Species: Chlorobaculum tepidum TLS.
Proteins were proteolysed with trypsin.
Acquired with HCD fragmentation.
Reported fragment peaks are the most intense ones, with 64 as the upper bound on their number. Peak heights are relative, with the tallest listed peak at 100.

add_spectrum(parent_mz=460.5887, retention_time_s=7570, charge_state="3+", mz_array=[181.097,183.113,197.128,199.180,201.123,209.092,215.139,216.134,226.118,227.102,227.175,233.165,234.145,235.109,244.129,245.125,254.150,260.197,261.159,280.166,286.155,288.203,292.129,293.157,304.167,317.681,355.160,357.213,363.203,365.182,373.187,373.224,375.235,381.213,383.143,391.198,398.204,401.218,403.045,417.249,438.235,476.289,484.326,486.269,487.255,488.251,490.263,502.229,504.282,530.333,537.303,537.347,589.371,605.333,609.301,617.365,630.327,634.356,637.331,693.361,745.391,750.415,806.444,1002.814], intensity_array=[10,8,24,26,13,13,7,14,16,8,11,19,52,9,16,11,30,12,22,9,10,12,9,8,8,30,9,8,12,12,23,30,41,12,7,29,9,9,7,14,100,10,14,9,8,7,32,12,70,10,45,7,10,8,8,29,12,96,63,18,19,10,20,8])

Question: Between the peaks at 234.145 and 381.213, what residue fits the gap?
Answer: The peaks are 147.068 apart, matching phenylalanine (F) with residue mass 147.068.

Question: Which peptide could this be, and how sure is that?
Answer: DKFLIEPVGFSK (prob. 99%)

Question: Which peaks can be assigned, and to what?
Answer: 438.235 is y4 | 634.356 is y6 | 504.282 is b4 | 234.145 is y2 | 537.303 is y5 | 254.150 is int(PVG) | 317.681 is y6^2 | 391.198 is b3 | 617.365 is b5 | 199.180 is int(LI-CO) | 197.128 is int(PV) | 373.187 is b3-H2O | 261.159 is int(FL) | 745.391 is y7-H2O | 233.165 is int(FL-CO) | 244.129 is b2 | 226.118 is b2-H2O | 216.134 is a2 | 381.213 is y3 | 363.203 is a3 | 227.175 is int(LI) | 589.371 is a5 | 476.289 is a4 | 235.109 is int(FS) | 292.129 is int(GFS) | 486.269 is b4-H2O | 401.218 is int(PVGF) | 227.102 is b2-NH3 | 487.255 is b4-NH3 | 304.167 is int(VGF) | 488.251 is int(PVGFS)

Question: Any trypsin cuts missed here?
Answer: Yes; the enzyme missed 1, after K2.

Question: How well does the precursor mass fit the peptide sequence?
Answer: The calculated value is m/z 460.5905, and the resulting error is -3.9 ppm.